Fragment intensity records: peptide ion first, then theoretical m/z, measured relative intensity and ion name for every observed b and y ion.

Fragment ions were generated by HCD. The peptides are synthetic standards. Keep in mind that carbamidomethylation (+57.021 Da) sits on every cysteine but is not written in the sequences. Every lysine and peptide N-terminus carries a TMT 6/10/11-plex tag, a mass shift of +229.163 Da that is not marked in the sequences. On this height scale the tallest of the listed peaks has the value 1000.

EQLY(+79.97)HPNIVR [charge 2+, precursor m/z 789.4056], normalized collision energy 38
175.119 | 1000 "y1"; 274.187 | 310 "y2"; 359.213 | 690 "b1"; 387.271 | 240 "y3"; 487.271 | 510 "b2"; 490.726 | 230 "b5 2+"; 501.314 | 70 "y4"; 596.273 | 600 "b7 2+"
598.367 | 810 "y5"; 600.355 | 380 "b3"; 652.816 | 210 "b8 2+"; 702.350 | 100 "b9 2+"; 735.426 | 300 "y6"; 843.385 | 450 "b4"; 978.456 | 180 "y7"; 980.444 | 460 "b5"
1091.540 | 190 "y8"; 1191.540 | 90 "b7"; 1219.598 | 40 "y9"; 1304.624 | 90 "b8"

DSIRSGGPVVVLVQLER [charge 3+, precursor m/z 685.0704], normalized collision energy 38
175.119 | 690 "y1"; 304.162 | 60 "y2"; 345.197 | 140 "b1"; 351.211 | 160 "b4 2+"; 379.232 | 10 "y6 2+"; 394.727 | 30 "b5 2+"; 417.246 | 80 "y3"; 423.238 | 40 "b6 2+"
432.229 | 60 "b2"; 451.748 | 150 "b7 2+"; 500.275 | 120 "b8 2+"; 545.304 | 230 "y4"; 549.809 | 360 "b9 2+"; 599.343 | 690 "b10 2+"; 644.373 | 310 "y5"; 648.877 | 1000 "b11 2+"
705.419 | 910 "b12 2+"; 754.949 | 370 "y14 2+"; 757.457 | 390 "y6"; 811.491 | 30 "y15 2+"; 818.983 | 300 "b14 2+"; 855.007 | 320 "y16 2+"; 856.525 | 340 "y7"; 875.525 | 40 "b15 2+"
940.046 | 100 "b16 2+"; 955.594 | 240 "y8"; 1054.662 | 40 "y9"; 1098.610 | 40 "b9"; 1151.715 | 50 "y10"; 1197.679 | 30 "b10"; 1208.736 | 20 "y11"; 1265.758 | 30 "y12"
1296.747 | 20 "b11"; 1352.790 | 50 "y13"; 1409.831 | 20 "b12"

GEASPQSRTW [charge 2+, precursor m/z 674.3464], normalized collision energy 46
205.097 | 110 "y1"; 287.192 | 130 "b1"; 306.145 | 130 "y2"; 416.234 | 400 "b2"; 462.246 | 40 "y3"; 487.271 | 500 "b3"; 521.778 | 40 "b8 2+"; 549.278 | 50 "y4"
572.301 | 30 "b9 2+"; 574.303 | 1000 "b4"; 671.356 | 20 "b5"; 677.337 | 20 "y5"; 774.389 | 120 "y6"; 799.415 | 130 "b6"; 861.421 | 50 "y7"; 886.447 | 60 "b7"
932.458 | 150 "y8"; 1061.501 | 20 "y9"

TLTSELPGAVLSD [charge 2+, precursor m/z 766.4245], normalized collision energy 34
134.045 | 20 "y1"; 221.077 | 120 "y2"; 331.218 | 20 "b1"; 334.161 | 60 "y3"; 444.302 | 30 "b2"; 545.350 | 50 "b3"; 632.382 | 50 "b4"; 658.341 | 120 "y7"
761.424 | 560 "b5"; 874.508 | 1000 "b6"; 1028.583 | 80 "b8"; 1099.620 | 260 "b9"; 1198.688 | 130 "b10"; 1311.772 | 10 "b11"

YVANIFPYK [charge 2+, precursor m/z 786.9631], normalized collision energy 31
376.276 | 190 "y1"; 392.234 | 30 "y4 2+"; 393.234 | 340 "b1"; 492.302 | 350 "b2"; 539.339 | 30 "y2"; 563.339 | 220 "b3"; 636.392 | 1000 "y3"; 677.382 | 370 "b4"
783.460 | 670 "y4"; 790.466 | 580 "b5"; 896.544 | 120 "y5"; 937.534 | 520 "b6"; 1010.587 | 180 "y6"; 1081.624 | 280 "y7"; 1180.693 | 160 "y8"; 1197.651 | 50 "b8"

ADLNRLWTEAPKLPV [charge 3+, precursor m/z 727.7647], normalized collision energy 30
215.139 | 667 "y2"; 400.235 | 333 "b5 2+"; 416.234 | 667 "b2"; 664.862 | 1000 "b9 2+"; 700.380 | 667 "b10 2+"; 782.534 | 667 "y5"; 883.530 | 667 "y13 2+"

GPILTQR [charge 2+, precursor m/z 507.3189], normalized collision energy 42
175.119 | 970 "y1"; 287.192 | 420 "b1"; 303.178 | 110 "y2"; 364.227 | 10 "y6 2+"; 384.244 | 120 "b2"; 404.225 | 90 "y3"; 497.328 | 1000 "b3"; 517.309 | 120 "y4"
610.413 | 540 "b4"; 630.393 | 30 "y5"; 711.460 | 170 "b5"; 727.446 | 140 "y6"

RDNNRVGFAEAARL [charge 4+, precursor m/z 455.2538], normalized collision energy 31
132.102 | 160 "y1"; 193.639 | 80 "b1 2+"; 251.153 | 320 "b2 2+"; 288.203 | 80 "y2"; 295.833 | 200 "b5 3+"; 308.174 | 80 "b3 2+"; 347.863 | 160 "b7 3+"; 359.240 | 320 "y3"
365.196 | 40 "b4 2+"; 396.886 | 80 "b8 3+"; 420.565 | 240 "b9 3+"; 430.277 | 1000 "y4"; 443.246 | 40 "b5 2+"; 463.579 | 720 "b10 3+"; 478.248 | 80 "y13 3+"; 487.258 | 520 "b11 3+"
510.937 | 200 "b12 3+"; 521.291 | 40 "b7 2+"; 559.320 | 520 "y5"; 594.825 | 80 "b8 2+"; 630.357 | 320 "y6"; 659.355 | 120 "y12 2+"; 694.865 | 160 "b10 2+"; 730.384 | 120 "b11 2+"
834.447 | 40 "y8"